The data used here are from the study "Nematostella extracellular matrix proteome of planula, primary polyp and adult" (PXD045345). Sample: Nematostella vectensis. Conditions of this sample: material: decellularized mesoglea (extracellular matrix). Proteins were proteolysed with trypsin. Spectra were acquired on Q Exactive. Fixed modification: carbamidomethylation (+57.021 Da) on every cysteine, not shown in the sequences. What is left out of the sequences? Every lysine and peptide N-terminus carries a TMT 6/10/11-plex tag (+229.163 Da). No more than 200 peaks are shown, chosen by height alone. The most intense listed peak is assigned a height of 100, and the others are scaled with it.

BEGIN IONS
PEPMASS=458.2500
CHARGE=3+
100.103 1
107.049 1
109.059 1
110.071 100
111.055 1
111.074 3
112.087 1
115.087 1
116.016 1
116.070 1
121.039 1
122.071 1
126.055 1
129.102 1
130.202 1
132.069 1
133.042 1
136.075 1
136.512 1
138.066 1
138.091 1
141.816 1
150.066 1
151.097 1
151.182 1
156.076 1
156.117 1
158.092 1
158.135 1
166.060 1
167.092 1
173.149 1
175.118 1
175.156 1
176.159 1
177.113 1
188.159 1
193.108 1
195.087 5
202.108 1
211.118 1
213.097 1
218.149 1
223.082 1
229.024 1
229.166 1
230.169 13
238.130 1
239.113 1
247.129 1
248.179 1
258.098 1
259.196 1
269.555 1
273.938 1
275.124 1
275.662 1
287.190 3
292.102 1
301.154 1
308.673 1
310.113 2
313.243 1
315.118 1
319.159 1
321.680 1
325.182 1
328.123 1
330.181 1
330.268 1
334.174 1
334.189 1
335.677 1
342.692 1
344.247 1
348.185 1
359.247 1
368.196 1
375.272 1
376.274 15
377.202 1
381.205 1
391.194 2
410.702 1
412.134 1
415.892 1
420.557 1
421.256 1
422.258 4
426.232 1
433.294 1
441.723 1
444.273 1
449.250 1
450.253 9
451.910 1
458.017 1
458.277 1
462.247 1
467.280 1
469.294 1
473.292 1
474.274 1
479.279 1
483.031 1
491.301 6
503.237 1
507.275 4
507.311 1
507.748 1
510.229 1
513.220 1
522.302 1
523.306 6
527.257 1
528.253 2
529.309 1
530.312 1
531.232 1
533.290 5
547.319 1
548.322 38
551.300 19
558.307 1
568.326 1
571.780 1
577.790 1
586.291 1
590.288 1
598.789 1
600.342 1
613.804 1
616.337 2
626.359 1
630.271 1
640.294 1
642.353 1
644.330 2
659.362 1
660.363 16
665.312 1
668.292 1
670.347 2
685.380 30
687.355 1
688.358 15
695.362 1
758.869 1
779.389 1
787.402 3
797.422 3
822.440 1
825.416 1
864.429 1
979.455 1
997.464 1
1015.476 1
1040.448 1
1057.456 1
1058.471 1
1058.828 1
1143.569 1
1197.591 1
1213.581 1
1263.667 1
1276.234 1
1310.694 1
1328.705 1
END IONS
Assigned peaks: 376.274: y1+ | 491.301: y2+ | 548.322: y3+ | 685.380: y4+ | 822.440: y5+ | 462.247: y6++ | 287.190: b1+ | 450.253: b2+ | 551.300: b3+ | 688.358: b4+ | 825.416: b5+ | 441.723: b6++ | 997.464: b7+ | 359.247: y1-NH3+ | 473.292: y2-H2O+ | 474.274: y2-NH3+ | 530.312: y3-H2O+ | 334.189: y4-H2O++ | 533.290: b3-H2O+ | 670.347: b4-H2O+ | 335.677: b4-H2O++ | 864.429: b6-H2O+ | 979.455: b7-H2O+ | 259.196: a1+ | 422.258: a2+ | 523.306: a3+ | 660.363: a4+ | 797.422: a5+ | 167.092: internal-HG-CO | 195.087: internal-HG | 211.118: internal-TH-CO | 239.113: internal-TH | 247.129: internal-HH-CO | 275.124: internal-HH | 310.113: internal-HGD | 110.071: imm H | 136.075: imm Y | 230.169: tag ion | 111.074: imm H iso1
Proposed peptide: GYTHHGDK
Est. probability: 99%
Modified residues: only the fixed ones; Intensity explained: 82%; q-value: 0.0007; Protein match: Death domain-containing protein (NEMVEDRAFT_v1g237924, A7RFT1)